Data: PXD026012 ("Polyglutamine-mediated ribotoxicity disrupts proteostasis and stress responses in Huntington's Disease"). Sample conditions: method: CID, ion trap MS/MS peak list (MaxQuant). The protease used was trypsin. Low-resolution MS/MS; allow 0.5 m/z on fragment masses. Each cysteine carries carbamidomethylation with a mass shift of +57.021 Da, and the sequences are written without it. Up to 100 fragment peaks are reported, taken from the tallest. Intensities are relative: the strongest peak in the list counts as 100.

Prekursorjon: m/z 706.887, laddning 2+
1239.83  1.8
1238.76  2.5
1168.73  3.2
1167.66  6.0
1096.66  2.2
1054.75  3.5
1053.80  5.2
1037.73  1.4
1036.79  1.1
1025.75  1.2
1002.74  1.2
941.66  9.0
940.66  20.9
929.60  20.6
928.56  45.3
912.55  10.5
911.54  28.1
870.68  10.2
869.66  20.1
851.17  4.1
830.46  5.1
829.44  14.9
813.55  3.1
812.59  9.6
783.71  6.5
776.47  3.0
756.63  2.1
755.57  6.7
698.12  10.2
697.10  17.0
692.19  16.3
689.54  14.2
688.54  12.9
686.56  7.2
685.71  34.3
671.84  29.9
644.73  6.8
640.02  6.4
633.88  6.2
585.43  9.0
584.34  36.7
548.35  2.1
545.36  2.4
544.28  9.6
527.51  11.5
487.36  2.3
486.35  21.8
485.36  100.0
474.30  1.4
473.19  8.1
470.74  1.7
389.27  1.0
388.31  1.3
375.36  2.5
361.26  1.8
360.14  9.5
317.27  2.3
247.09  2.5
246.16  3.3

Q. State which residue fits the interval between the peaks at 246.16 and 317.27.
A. Observed 71.11, residue mass 71.04, matched to alanine (A).

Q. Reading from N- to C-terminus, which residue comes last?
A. Residue: arginine (R).

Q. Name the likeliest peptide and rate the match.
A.
#1 DMLLANK(carb)VPAAAR 90%

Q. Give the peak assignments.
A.
  246.16 y2+
  247.09 b2+
  317.27 y3+
  360.14 b3+
  361.26 b3+ 13C
  388.31 y4+
  473.19 b4+
  474.30 b4+ 13C
  485.36 y5+
  486.35 y5+ 13C
  527.51 y10++
  544.28 b5+
  545.36 b5+ 13C
  584.34 y6+
  585.43 y6+ 13C
  755.57 y7+
  756.63 y7+ 13C
  829.44 b7+
  830.46 b7+ 13C
  869.66 y8+
  870.68 y8+ 13C
  911.54 b8-NH3+
  912.55 b8-NH3+ 13C
  928.56 b8+
  929.60 b8+ 13C
  940.66 y9+
  941.66 y9+ 13C
  1096.66 b10+
  1167.66 b11+
  1168.73 b11+ 13C
  1238.76 b12+
  1239.83 b12+ 13C

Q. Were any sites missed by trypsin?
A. Count: 0.

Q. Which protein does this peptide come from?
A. Putative ribosomal protein uL10-like (RPLP0P6, Q8NHW5, Homo sapiens), residues 100 to 112 (other genes whose proteins hold it: 2).

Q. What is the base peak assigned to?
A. Assignment for m/z 485.36: y5+, i.e. the last 5 residues (PAAAR), charge 1+.

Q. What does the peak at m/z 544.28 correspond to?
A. m/z 544.28 is due to b5+, that is, the first 5 residues (DMLLA), charge 1+.